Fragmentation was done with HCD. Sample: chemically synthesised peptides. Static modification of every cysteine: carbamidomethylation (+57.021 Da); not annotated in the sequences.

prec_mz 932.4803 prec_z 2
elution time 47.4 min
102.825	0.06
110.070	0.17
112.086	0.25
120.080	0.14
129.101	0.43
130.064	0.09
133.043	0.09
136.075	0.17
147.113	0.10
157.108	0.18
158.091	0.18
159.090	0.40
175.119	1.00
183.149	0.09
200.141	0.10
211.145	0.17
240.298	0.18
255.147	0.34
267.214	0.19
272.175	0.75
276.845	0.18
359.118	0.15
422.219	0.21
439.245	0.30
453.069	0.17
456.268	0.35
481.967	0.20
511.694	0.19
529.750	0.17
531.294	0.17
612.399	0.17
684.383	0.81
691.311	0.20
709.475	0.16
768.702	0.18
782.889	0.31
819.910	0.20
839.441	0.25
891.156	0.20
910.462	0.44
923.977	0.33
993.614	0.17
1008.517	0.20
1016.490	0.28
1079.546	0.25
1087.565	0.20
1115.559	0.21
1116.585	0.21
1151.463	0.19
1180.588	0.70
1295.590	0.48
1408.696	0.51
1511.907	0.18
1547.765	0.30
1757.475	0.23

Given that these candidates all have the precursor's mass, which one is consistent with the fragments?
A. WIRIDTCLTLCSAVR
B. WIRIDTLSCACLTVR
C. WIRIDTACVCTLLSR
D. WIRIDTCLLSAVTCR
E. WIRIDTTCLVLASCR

C

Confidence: 99%
Peak assignments: 112.086 imm(R-NH3), 133.043 imm(C(cam)), 157.108 y1-H2O, 158.091 y1-NH3, 159.090 imm(W), 175.119 y1, 272.175 a2, 439.245 b3-NH3, 456.268 b3, 684.383 b5, 782.889 y13(2+), 839.441 y14(2+), 923.977 precursor-NH3(2+), 1016.490 b8, 1079.546 y9, 1087.565 a9, 1115.559 b9, 1180.588 y10, 1295.590 y11, 1408.696 y12, 1547.765 y13-NH3